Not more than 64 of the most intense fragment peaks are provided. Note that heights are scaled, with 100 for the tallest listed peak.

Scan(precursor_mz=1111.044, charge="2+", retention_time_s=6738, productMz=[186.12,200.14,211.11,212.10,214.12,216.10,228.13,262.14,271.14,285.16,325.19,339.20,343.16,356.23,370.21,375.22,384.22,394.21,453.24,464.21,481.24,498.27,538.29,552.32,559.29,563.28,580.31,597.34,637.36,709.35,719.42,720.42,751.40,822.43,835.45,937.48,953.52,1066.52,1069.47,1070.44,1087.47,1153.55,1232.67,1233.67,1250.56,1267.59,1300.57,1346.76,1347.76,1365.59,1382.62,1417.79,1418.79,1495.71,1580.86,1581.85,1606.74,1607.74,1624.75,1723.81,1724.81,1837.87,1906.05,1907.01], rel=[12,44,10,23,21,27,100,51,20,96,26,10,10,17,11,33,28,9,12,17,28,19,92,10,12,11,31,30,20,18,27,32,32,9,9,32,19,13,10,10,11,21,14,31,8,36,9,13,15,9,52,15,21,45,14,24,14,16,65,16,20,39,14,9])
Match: NLGVNVELDNSEWNVYIDK, high
PTMs: none | Molecular formula: C98H149N25O34 | Matched intensity: 71% | Protein's organism: Bacillus atrophaeus | Observed mass: 2220.073 Da | Order not fixed by the main ion series: N1-L2, D18-K19
Labelled peaks: 186.12 [internal VN-CO]; 200.14 [a2]; 211.11 [b2-NH3]; 214.12 [internal VN]; 228.13 [b2]; 262.14 [y2]; 271.14 [internal GVN]; 285.16 [b3]; 343.16 [internal NVE]; 356.23 [a4]; 370.21 [internal GVNV]; 375.22 [y3]; 384.22 [b4]; 481.24 [b5-NH3]; 498.27 [b5]; 538.29 [y4]; 580.31 [b6-NH3]; 597.34 [b6]; 637.36 [y5]; 709.35 [b7-NH3]; 751.40 [y6]; 822.43 [b8-NH3]; 937.48 [y7]; 1066.52 [y8]; 1153.55 [y9]; 1250.56 [y10-NH3]; 1267.59 [y10]; 1365.59 [y11-NH3]; 1382.62 [y11]; 1495.71 [y12]; 1606.74 [y13-H2O]; 1607.74 [y13-H2O 13C]; 1624.75 [y13]; 1723.81 [y14]; 1724.81 [y14 13C]; 1837.87 [y15]

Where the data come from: This sample is of Bacillus atrophaeus ATCC 9372 origin. Protease for the digest: trypsin. Acquisition instrument: Q Exactive HF.